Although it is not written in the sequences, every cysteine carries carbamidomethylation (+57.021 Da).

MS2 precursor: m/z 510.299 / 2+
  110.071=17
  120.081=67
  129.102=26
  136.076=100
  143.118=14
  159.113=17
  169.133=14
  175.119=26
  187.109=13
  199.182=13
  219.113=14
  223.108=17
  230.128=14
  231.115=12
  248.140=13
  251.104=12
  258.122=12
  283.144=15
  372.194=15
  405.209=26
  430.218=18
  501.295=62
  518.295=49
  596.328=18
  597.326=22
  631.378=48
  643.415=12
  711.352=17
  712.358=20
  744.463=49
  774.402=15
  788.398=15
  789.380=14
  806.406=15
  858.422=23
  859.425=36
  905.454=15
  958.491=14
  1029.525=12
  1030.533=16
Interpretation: QFLLLTER
Assignment confidence: 99%
Formula: C47H78N12O13
Backbone bonds with an ion: 5 of 7
Protein match: U3 small nucleolar RNA-associated protein 25 homolog (Utp25, Q8BTT6)
Residues: 679-686
Protein's organism: Mus musculus
Stretches of unproven order: Q1-F2, T6-E7
Matched peaks:
  110.071=17 n/a
  120.081=67 imm. F
  129.102=26 n/a
  136.076=100 n/a
  143.118=14 n/a
  159.113=17 n/a
  169.133=14 n/a
  175.119=26 y1
  187.109=13 n/a
  199.182=13 n/a
  219.113=14 n/a
  223.108=17 n/a
  230.128=14 n/a
  231.115=12 n/a
  248.140=13 a2
  251.104=12 n/a
  258.122=12 b2-H2O
  283.144=15 n/a
  372.194=15 b3-NH3
  405.209=26 y3
  430.218=18 n/a
  501.295=62 parent-H2O²⁺
  518.295=49 y4
  596.328=18 n/a
  597.326=22 n/a
  631.378=48 y5
  643.415=12 n/a
  711.352=17 n/a
  712.358=20 n/a
  744.463=49 y6
  774.402=15 n/a
  788.398=15 n/a
  789.380=14 n/a
  806.406=15 n/a
  858.422=23 n/a
  859.425=36 n/a
  905.454=15 n/a
  958.491=14 n/a
  1029.525=12 n/a
  1030.533=16 n/a

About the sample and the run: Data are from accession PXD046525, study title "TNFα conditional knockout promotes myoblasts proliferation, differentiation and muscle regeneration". The specimen is from Mus musculus. Proteolysis: trypsin. Which instrument and fragmentation? Orbitrap Exploris 480 and HCD.